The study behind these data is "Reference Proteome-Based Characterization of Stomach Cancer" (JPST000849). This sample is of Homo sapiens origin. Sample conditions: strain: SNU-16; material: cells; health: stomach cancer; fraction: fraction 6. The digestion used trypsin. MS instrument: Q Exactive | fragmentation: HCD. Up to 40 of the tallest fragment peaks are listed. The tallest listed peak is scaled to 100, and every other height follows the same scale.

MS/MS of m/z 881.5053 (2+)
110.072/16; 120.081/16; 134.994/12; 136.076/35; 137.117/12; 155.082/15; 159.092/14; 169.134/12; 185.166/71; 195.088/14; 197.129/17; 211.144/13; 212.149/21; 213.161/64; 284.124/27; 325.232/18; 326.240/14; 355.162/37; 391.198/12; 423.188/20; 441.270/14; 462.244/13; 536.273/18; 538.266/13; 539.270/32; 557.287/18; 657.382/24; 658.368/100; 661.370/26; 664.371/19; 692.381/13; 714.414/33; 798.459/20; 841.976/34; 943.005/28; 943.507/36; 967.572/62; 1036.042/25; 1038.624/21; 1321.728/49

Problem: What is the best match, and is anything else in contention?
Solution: LVLDPGEAPLVPVYSGK[Label:13C(6)15N(2)]
Chance of being right: 90%

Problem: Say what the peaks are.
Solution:
mz,ion
212.15,y2
462.24,y4
658.37,y6
967.57,y9
1038.62,y10
1321.73,y13
661.37,y13++
213.16,b2
326.24,b3
441.27,b4
137.12,y1-H2O
185.17,a2
155.08,PG internal
169.13,VP-CO internal
197.13,VP internal
211.14,PL internal
284.12,PGE internal
355.16,PGEA internal
136.08,immonium Y

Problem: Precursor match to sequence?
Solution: From the calculated m/z, 881.4975, an error of +8.9 ppm follows.

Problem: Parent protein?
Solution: NFATC2-interacting protein (NFATC2IP, Q8NCF5), residues 113 to 129.